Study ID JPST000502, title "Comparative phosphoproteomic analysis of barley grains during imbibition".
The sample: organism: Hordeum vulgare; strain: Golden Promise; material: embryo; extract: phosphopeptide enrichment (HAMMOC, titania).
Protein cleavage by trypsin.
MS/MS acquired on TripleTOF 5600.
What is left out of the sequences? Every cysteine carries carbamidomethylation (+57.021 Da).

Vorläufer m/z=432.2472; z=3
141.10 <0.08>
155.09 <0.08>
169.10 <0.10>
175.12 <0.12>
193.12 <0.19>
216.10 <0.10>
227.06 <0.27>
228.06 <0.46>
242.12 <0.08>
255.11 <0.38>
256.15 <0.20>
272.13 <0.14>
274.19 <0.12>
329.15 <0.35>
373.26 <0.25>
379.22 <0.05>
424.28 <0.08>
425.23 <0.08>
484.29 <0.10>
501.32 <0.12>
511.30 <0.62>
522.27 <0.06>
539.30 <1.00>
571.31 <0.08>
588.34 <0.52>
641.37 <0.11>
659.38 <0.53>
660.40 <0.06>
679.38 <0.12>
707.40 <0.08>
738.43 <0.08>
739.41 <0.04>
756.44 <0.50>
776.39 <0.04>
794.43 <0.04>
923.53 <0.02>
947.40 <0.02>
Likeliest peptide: DRGPLPASQVVR
Conf.: 0.99
Calculated mass: 1293.7153 Da; Error: +3.4 ppm; Bonds covered: 8 of 11; Observed mass: 1293.720 Da; Order taken from the database: D1-G3, P4-L5
Assignments: 175.12 -> y1, 274.19 -> y2, 373.26 -> y3, 501.32 -> y4, 588.34 -> y5, 659.38 -> y6, 756.44 -> y7, 329.15 -> b3, 539.30 -> b5, 707.40 -> b7, 794.43 -> b8, 484.29 -> y4-NH3, 641.37 -> y6-H2O, 738.43 -> y7-H2O, 739.41 -> y7-NH3, 255.11 -> b2-NH3, 522.27 -> b5-NH3, 776.39 -> b8-H2O, 511.30 -> a5